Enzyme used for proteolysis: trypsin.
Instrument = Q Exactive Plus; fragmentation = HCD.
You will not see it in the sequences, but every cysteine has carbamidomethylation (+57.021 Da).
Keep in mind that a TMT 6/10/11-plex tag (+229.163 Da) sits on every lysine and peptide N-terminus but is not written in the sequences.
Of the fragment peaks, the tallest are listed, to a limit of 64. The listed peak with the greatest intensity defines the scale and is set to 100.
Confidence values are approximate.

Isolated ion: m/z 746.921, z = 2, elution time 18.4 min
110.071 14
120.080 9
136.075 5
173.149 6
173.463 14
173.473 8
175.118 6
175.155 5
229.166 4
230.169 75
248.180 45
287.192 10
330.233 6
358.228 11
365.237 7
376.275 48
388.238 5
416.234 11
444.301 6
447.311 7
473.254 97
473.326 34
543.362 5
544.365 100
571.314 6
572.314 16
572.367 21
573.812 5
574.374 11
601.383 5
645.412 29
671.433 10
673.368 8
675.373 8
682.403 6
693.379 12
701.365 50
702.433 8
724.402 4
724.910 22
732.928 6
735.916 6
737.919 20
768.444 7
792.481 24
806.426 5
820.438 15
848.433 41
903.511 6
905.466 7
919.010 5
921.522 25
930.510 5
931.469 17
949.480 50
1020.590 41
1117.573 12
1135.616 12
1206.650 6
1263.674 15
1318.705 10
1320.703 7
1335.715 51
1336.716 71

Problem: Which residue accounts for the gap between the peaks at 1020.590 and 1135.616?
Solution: Gap 115.026: aspartate (D), residue mass 115.027.

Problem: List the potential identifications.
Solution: GADVEFTPAK (firm)

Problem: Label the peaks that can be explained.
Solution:
- 376.275: y1
- 447.311: y2
- 544.365: y3
- 645.412: y4
- 792.481: y5
- 921.522: y6
- 1020.590: y7
- 1135.616: y8
- 1206.650: y9
- 287.192: b1
- 358.228: b2
- 473.254: b3
- 701.365: b5
- 848.433: b6
- 949.480: b7
- 1117.573: b9
- 903.511: y6-H2O
- 931.469: b7-H2O
- 330.233: a2
- 673.368: a5
- 820.438: a6
- 737.919: prec-H2O^2
- 120.080: immonium F
- 230.169: whole tag

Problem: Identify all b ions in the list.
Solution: b1, b2, b3, b5, b6, b7 and b9.

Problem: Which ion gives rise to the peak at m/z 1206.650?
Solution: The ion observed at m/z 1206.650 is y9. It represents the last 9 residues (ADVEFTPAK), charge 1+.